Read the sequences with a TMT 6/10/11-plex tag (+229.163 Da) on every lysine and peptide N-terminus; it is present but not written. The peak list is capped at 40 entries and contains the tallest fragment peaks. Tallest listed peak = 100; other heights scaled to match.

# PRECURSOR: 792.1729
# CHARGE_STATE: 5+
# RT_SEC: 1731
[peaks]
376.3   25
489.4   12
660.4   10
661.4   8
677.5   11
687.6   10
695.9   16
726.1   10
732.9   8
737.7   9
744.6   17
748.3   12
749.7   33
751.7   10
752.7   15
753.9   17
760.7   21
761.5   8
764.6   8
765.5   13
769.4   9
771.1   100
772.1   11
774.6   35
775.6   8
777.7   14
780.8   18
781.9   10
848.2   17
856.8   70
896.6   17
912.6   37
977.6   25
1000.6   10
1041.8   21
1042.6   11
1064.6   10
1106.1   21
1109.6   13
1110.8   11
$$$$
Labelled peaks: 376.3 (y1) | 489.4 (y2) | 660.4 (y4) | 695.9 (y10++) | 726.1 (b8++) | 848.2 (b10++) | 912.6 (b11++) | 1041.8 (b13++) | 1106.1 (b14++)
Best match: KFVEEEDDDEEEEEENLDDQDEQGNLK
Assignment confidence: 0.90
Modified residues: only the fixed ones
Precursor mass error: +5.5 ppm
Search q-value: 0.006
From protein: Transcription elongation factor SPT6 (SUPT6H, Q7KZ85)
Residues: 29-55
Neutral mass: 3955.828 Da
Order not fixed by the main ion series: K1-D8, D9-E10, E15-L17, D18-Q23, G24-N25

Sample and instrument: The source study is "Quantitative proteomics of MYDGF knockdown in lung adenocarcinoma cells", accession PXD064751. The sample originates from Homo sapiens. Protein cleavage by trypsin. Instrument: Orbitrap Fusion Lumos, CID. Expect fragment mass errors of up to 0.5 m/z.